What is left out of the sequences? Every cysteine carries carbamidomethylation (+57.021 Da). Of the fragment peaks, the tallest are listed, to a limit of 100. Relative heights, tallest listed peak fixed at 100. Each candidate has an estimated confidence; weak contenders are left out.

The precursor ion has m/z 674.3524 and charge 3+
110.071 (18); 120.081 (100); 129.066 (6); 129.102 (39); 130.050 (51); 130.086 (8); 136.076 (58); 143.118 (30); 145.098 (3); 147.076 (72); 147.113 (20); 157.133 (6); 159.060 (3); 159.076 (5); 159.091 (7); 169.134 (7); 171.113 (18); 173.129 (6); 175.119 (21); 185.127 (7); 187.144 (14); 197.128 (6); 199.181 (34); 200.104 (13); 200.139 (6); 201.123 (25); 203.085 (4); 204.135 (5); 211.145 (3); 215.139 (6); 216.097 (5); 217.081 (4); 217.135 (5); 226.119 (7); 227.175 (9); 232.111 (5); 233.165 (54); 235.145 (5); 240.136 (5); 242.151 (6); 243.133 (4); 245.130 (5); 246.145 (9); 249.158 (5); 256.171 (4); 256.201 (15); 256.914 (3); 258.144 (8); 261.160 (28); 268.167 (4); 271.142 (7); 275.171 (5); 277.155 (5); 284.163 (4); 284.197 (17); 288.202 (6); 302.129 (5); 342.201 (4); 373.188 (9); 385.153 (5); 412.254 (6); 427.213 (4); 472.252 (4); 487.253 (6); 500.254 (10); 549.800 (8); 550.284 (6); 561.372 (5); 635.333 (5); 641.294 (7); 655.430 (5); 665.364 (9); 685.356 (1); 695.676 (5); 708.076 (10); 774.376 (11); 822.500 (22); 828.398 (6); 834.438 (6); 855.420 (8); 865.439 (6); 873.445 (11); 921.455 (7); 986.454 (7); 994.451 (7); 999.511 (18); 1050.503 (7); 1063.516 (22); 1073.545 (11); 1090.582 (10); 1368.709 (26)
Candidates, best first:
1. LIDKQTADNVAQAMLYVQ (prob. 90%)
Formula: C88H145N23O29S
Theoretical neutral mass: 2020.0299 Da
Bond coverage: 6 of 17
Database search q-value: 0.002
Protein: Protein dj-1beta (LOC551882, A0A7M7GPV3)
Neutral mass: 2020.035 Da
Ion assignments:
y1 147.076
y2 246.145
b2 227.175
b3 342.201
b9 999.511
b9^2 500.254
b13 1368.709
y1-H2O 129.066
y1-NH3 130.050
a2 199.181
internal AQA 271.142
Y immonium 136.076

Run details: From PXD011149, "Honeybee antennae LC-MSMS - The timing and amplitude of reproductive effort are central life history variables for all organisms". Sample source (organism): Apis mellifera. Cleaved with trypsin. These spectra were measured on Q Exactive.